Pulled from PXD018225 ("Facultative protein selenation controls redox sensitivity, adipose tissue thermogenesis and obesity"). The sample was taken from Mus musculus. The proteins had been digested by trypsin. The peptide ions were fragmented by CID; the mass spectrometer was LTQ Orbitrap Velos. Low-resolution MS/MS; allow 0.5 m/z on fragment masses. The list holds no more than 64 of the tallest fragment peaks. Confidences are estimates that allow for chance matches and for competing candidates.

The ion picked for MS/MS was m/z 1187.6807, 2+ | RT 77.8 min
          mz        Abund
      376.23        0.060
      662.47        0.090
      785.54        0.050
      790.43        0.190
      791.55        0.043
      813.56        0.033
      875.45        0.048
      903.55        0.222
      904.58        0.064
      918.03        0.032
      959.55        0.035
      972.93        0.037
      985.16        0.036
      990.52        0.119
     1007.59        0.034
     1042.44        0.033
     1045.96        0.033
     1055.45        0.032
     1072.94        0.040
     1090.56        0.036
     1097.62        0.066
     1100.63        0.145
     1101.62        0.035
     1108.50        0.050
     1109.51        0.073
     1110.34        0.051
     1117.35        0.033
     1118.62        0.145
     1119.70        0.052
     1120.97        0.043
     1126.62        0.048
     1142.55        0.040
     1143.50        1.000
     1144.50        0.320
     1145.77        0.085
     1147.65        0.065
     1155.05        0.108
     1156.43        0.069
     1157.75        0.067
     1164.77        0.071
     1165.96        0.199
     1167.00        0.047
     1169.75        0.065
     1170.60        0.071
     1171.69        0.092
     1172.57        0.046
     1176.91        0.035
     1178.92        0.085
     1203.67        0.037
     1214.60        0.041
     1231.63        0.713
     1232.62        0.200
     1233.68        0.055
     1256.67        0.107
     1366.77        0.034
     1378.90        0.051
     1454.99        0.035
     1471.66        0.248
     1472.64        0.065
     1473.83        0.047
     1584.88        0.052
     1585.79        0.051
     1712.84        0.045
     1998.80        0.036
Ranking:
#1 [TMT6plex]-ATFLQISQIPQENS[Formyl]AIK[TMT6plex] (0.85)
Elemental formula: C101[13C]8H178N24[15N]2O32 | Monoisotopic mass: 2373.3310 Da | Error: +6.7 ppm | Backbone bonds with an ion: 7 of 16 | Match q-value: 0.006 | Taxon: Mus musculus | Precursor neutral mass: 2373.347 Da | Residues whose order the peaks leave open: A1-L4, P10-I16
Peaks accounted for: 376.23: y1 | 1143.50: y8 | 1256.67: y9 | 1471.66: y11 | 1584.88: y12 | 1712.84: y13 | 662.47: b4 | 790.43: b5 | 903.55: b6 | 990.52: b7 | 1118.62: b8 | 1231.63: b9 | 1126.62: y8-NH3 | 1366.77: y10-H2O | 1100.63: b8-H2O | 1214.60: b9-NH3 | 875.45: a6 | 1090.56: a8 | 1203.67: a9 | 1178.92: p-H2O 2+ | 791.55: b5 iso1 | 904.58: b6 iso1 | 1119.70: b8 iso1 | 1144.50: y8 iso1 | 1232.62: b9 iso1 | 1472.64: y11 iso1